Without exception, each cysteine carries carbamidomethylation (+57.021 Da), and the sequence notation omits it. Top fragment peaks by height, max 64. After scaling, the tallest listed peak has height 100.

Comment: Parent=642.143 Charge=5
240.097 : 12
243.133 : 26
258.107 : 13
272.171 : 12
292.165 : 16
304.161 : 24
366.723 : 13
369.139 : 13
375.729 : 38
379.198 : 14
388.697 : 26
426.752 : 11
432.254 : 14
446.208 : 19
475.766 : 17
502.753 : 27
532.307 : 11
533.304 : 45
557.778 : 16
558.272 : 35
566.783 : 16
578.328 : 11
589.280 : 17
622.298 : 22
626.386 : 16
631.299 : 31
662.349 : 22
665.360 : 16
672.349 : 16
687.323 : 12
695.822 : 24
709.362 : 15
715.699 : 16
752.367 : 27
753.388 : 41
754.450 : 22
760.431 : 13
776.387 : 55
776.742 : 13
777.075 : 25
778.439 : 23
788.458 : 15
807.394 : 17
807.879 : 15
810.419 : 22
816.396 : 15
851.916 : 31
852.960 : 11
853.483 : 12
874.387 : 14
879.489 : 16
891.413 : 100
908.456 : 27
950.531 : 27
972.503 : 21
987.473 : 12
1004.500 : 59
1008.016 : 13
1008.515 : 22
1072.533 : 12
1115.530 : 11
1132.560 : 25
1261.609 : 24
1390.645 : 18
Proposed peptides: {"SKYKASITALEAKIAQLEEQLDNETKER": 0.99}
Modified residues: none
From protein: Myosin-9 (MYH9, P35579)
Neutral mass: 3205.679 Da
Peak identities:
240.097 : 12 "EQ-18 internal"
243.133 : 26 "LE internal"
258.107 : 13 "EQ internal"
272.171 : 12 "unassigned"
292.165 : 16 "KY internal"
304.161 : 24 "y2"
366.723 : 13 "unassigned"
369.139 : 13 "unassigned"
375.729 : 38 "unassigned"
379.198 : 14 "b3"
388.697 : 26 "y6^2"
426.752 : 11 "unassigned"
432.254 : 14 "y3"
446.208 : 19 "y7^2"
475.766 : 17 "b9^2"
502.753 : 27 "y8^2"
532.307 : 11 "b10^2"
533.304 : 45 "y4"
557.778 : 16 "y9-18^2"
558.272 : 35 "y9-17^2"
566.783 : 16 "y9^2"
578.328 : 11 "b5"
589.280 : 17 "unassigned"
622.298 : 22 "y10-18^2"
626.386 : 16 "unassigned"
631.299 : 31 "y10^2"
662.349 : 22 "y5"
665.360 : 16 "b6"
672.349 : 16 "y17^3"
687.323 : 12 "y11-17^2"
695.822 : 24 "y11^2"
709.362 : 15 "unassigned"
715.699 : 16 "unassigned"
752.367 : 27 "y12^2"
753.388 : 41 "unassigned"
754.450 : 22 "unassigned"
760.431 : 13 "b7-18"
776.387 : 55 "y6"
776.742 : 13 "y20^3"
777.075 : 25 "y20^3 isotope"
778.439 : 23 "b7"
788.458 : 15 "b15^2"
807.394 : 17 "y13-18^2"
807.879 : 15 "y13-17^2"
810.419 : 22 "y21^3"
816.396 : 15 "y13^2"
851.916 : 31 "y14^2"
852.960 : 11 "unassigned"
853.483 : 12 "unassigned"
874.387 : 14 "y7-17"
879.489 : 16 "b8"
891.413 : 100 "y7"
908.456 : 27 "y15^2"
950.531 : 27 "b9"
972.503 : 21 "y16^2"
987.473 : 12 "y8-17"
1004.500 : 59 "y8"
1008.016 : 13 "y17^2"
1008.515 : 22 "y17^2 isotope"
1072.533 : 12 "y18^2"
1115.530 : 11 "y9-17"
1132.560 : 25 "y9"
1261.609 : 24 "y10"
1390.645 : 18 "y11"

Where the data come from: Taxon: Homo sapiens. Leukocyte subsets isolated from blood by positive magnetic enrichment of CD14, CD4, CD8, CD19 and CD56; quantitative proteome analysis by LC-MS/MS on a Q Exactive. The sample: clinical group: rheumatoid arthritis; material: CD14+ monocytes; method: LC-MS/MS Q Exactive. enzyme=trypsin. Precursor fragmentation: HCD.